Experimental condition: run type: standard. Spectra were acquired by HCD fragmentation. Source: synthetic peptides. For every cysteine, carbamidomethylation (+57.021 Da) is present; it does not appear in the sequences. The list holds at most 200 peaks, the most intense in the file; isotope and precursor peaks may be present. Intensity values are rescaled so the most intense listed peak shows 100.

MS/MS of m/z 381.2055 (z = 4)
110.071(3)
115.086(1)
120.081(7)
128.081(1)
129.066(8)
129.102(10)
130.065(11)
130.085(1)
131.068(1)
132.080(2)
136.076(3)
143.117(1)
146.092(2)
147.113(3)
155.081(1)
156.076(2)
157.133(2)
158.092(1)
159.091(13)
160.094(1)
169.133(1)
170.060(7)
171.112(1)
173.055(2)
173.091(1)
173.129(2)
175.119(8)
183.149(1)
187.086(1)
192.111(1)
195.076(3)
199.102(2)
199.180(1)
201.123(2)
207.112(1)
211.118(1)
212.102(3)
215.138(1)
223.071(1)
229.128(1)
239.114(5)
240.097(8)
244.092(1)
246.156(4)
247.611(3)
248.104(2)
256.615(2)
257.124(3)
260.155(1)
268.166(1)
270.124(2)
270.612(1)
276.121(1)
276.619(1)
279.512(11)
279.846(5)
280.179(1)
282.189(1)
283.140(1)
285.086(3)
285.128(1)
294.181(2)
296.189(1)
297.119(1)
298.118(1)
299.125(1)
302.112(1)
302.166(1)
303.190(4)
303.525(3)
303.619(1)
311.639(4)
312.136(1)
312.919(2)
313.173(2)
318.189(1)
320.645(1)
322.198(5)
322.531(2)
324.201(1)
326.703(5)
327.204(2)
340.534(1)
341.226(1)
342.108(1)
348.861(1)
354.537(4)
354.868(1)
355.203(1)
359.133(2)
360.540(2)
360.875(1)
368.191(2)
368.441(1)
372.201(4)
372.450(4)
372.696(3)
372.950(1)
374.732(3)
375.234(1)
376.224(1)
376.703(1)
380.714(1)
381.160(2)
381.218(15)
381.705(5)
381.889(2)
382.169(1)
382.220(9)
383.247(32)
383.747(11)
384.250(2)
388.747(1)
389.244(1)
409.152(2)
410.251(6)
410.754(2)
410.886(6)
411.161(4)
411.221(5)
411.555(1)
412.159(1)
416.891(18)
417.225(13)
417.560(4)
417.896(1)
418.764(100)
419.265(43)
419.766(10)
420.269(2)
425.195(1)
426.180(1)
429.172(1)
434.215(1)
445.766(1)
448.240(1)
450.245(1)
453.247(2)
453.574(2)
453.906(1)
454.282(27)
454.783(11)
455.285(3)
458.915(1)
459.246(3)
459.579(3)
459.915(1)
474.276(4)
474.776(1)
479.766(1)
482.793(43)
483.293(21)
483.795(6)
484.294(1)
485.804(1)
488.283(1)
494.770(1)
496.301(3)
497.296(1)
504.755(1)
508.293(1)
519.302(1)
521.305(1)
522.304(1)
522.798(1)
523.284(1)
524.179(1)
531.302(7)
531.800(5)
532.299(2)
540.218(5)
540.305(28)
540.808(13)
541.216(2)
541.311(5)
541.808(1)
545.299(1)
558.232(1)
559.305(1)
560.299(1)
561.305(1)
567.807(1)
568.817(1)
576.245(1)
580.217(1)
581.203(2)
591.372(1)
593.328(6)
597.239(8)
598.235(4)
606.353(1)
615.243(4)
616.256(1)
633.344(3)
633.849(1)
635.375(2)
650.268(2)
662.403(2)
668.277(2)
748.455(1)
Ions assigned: 110.071 -> imm(H), 129.066 -> int(GA), 158.092 -> y1-NH3, 159.091 -> imm(W), 160.094 -> imm(W) M+1, 173.055 -> int(DG), 175.119 -> y1, 192.111 -> y3^2, 229.128 -> a2, 239.114 -> b2-H2O, 240.097 -> b2-NH3, 244.092 -> int(DGA), 246.156 -> y2, 257.124 -> b2, 279.512 -> y7^3, 279.846 -> y7^3 M+1, 280.179 -> y7^3 M+2, 302.112 -> int(WD), 303.190 -> y8^3, 303.525 -> y8^3 M+1, 318.189 -> y5-NH3^2, 322.198 -> y9^3, 322.531 -> y9^3 M+1, 326.703 -> y5^2, 327.204 -> y5^2 M+1, 359.133 -> int(WDG), 360.540 -> y10^3, 360.875 -> y10^3 M+1, 374.732 -> y6-NH3^2, 375.234 -> y6-NH3^2 M+1, 376.703 -> prec-H2O^4, 383.247 -> y6^2, 383.747 -> y6^2 M+1, 384.250 -> y6^2 M+2, 410.251 -> y7-NH3^2, 410.754 -> y7-NH3^2 M+1, 418.764 -> y7^2, 419.265 -> y7^2 M+1, 419.766 -> y7^2 M+2, 420.269 -> y7^2 M+3, 425.195 -> b3-H2O, 426.180 -> b3-NH3, 445.766 -> y8-NH3^2, 454.282 -> y8^2, 454.783 -> y8^2 M+1, 455.285 -> y8^2 M+2, 474.276 -> y9-NH3^2, 474.776 -> y9-NH3^2 M+1, 482.793 -> y9^2, 483.293 -> y9^2 M+1, 483.795 -> y9^2 M+2, 484.294 -> y9^2 M+3, 496.301 -> y4, 504.755 -> b9-H2O^2, 531.302 -> y10-H2O^2, 531.800 -> y10-H2O^2 M+1, 532.299 -> y10-H2O^2 M+2, 540.218 -> b4-H2O, 540.305 -> y10^2, 540.808 -> y10^2 M+1, 541.311 -> y10^2 M+2, 541.808 -> y10^2 M+3, 558.232 -> b4, 597.239 -> b5-H2O, 633.344 -> y11^2, 633.849 -> y11^2 M+1, 635.375 -> y5-NH3, 668.277 -> b6-H2O, 748.455 -> y6-NH3
Peptide call: QQWDGAALRLHAR
Estimated confidence: near certain, 99%
Other candidates: none close
Mods: none
Precursor mass error: -2.1 ppm
Intensity explained: 64%
Order taken from the database: none